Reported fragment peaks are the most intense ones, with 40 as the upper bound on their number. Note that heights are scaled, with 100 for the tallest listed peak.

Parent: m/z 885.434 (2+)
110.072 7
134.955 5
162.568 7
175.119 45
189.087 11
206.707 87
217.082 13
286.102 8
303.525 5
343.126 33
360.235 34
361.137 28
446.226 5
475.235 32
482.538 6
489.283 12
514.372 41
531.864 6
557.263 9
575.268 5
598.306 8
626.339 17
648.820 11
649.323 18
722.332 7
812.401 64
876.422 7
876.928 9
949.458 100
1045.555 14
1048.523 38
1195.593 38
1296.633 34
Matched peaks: 110.072 H immonium, 175.119 y1, 189.087 a2, 217.082 b2, 286.102 b3-H2O, 343.126 b4-H2O, 360.235 y3, 361.137 b4, 475.235 y8(2+), 489.283 y4, 557.263 b6-H2O, 575.268 b6, 598.306 y10(2+), 626.339 y5, 648.820 y11(2+), 722.332 b7, 812.401 y7, 876.422 precursor-H2O(2+), 876.928 precursor-NH3(2+), 949.458 y8, 1048.523 y9, 1195.593 y10, 1296.633 y11
Candidates, best first:
1. DTSGLTFVHGEHEGKR	0.99
Calculated mass: 1768.8493 Da | Matched intensity: 75% | Backbone bonds with an ion: 11 of 15 | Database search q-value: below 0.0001 | Protein: ASCH domain-containing protein (PF1155, Q8U1Q0) | Location: 92-107 | Residues the ladder does not order: D1-T2, S3-G4, G10-E11, G14-K15

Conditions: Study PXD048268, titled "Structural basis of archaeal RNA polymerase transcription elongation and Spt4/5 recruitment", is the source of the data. Source species: Pyrococcus furiosus. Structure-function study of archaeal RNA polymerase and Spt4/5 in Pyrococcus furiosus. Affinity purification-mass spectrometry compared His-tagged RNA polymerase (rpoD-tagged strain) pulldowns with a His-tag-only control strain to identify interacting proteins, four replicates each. His-tag pulldown on MagneHis beads from lysed cells, acetone precipitation, SDS-PAGE with 23 gel slices, in-gel trypsin digestion, C18 nanoLC, Q Exactive HF DDA Top30; Mascot-merged results per lane. Sample details: material: His-tag affinity eluate from cell lysate; genotype: His-tagged rpoD (RNA polymerase subunit D); treatment: pulldown bait: His-tagged RNA polymerase; time: 12 hours growth; medium: half-strength SME with yeast extract, peptone, pyruvate; setting: 95 °C, anaerobic. Enzymatic digestion was performed using trypsin. These spectra were measured on Q Exactive HF.